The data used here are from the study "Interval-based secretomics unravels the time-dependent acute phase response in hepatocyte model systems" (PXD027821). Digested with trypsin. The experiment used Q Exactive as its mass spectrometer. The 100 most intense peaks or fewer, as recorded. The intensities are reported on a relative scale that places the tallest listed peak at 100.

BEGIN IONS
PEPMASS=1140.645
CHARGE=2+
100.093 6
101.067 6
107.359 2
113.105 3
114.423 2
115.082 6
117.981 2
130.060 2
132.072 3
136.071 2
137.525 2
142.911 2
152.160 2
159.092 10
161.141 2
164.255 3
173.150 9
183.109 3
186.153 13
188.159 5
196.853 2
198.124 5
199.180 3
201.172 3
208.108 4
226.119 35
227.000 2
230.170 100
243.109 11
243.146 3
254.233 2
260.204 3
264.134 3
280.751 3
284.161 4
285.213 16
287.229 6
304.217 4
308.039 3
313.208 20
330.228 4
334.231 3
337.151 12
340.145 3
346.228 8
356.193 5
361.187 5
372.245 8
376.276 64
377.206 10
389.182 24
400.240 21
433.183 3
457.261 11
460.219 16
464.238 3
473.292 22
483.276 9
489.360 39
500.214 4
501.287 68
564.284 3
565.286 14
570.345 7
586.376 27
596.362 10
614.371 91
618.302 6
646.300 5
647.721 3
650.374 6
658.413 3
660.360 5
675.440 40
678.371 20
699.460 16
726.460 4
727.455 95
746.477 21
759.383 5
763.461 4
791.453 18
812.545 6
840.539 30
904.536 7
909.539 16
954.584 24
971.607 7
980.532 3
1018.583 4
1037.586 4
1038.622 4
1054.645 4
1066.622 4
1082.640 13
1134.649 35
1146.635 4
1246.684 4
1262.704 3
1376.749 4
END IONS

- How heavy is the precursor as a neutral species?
  Using (m/z − 1.00728) × 2, the mass is 2279.275 Da.

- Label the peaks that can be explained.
  230.170 -> intact tag, 727.455 -> b5-CH4SO, 614.371 -> b4-CH4SO, 501.287 -> b3-CH4SO, 376.276 -> y1, 675.440 -> y3, 489.360 -> y2, 1134.649 -> y7, 840.539 -> b6-CH4SO, 954.584 -> b7-CH4SO, 389.182 -> PQY internal, 746.477 -> y4, 400.240 -> b2-CH4SO, 678.371 -> b4, 791.453 -> b5, 909.539 -> y5, 460.219 -> PQYA internal, 565.286 -> b3, 1082.640 -> b8-CH4SO, 159.092 -> imm W, 377.206 -> b1, 904.536 -> b6, 650.374 -> a4, 759.383 -> PQYAWL internal, 356.193 -> INQ internal, 660.360 -> b4-H2O, 646.300 -> PQYAW internal, 1018.583 -> b7, 1376.749 -> y9, 1146.635 -> b8, 763.461 -> a5, 464.238 -> b2, 1262.704 -> y8, 658.413 -> y3-NH3

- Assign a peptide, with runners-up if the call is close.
  (tmt)-M(ox)STLLINQPQYAWLK(tmt)
How sure: firm

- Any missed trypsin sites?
  Missed sites: 0.

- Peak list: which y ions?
  y1, y2, y3, y4, y5, y7, y8 and y9.